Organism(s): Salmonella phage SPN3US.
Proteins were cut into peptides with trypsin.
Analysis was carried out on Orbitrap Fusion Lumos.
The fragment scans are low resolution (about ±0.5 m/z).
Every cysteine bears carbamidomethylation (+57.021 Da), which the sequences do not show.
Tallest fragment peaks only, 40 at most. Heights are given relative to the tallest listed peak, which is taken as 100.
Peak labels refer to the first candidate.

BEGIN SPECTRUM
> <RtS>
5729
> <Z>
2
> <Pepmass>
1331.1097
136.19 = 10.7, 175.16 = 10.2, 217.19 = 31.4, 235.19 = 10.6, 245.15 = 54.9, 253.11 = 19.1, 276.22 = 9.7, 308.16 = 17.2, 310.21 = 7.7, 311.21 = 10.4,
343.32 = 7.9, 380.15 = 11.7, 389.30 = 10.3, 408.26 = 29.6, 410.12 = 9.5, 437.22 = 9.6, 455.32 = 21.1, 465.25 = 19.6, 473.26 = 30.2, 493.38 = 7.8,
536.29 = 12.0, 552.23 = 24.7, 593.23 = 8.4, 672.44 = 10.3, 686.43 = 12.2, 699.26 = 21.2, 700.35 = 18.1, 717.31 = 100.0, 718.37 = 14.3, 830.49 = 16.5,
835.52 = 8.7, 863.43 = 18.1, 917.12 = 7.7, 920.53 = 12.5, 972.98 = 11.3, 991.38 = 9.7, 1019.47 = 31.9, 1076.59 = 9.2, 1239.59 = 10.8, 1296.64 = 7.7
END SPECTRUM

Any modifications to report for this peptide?
Yes, the peptide is modified: oxidation on M16.

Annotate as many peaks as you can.
136.19 (immonium Y), 235.19 (y2-H2O), 253.11 (y2), 310.21 (y3), 473.26 (y4), 672.44 (a7), 699.26 (y6-H2O), 700.35 (b7), 717.31 (y6), 718.37 (y6 M+1), 830.49 (y7), 835.52 (a8), 863.43 (b8), 920.53 (b9), 972.98 (b18++), 1019.47 (b10), 1076.59 (b11), 1239.59 (b12), 1296.64 (b13)

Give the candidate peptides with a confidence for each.
FGSTLGHYGVGYGPYM[Oxidation]QLPFYGSF
Match confidence: confident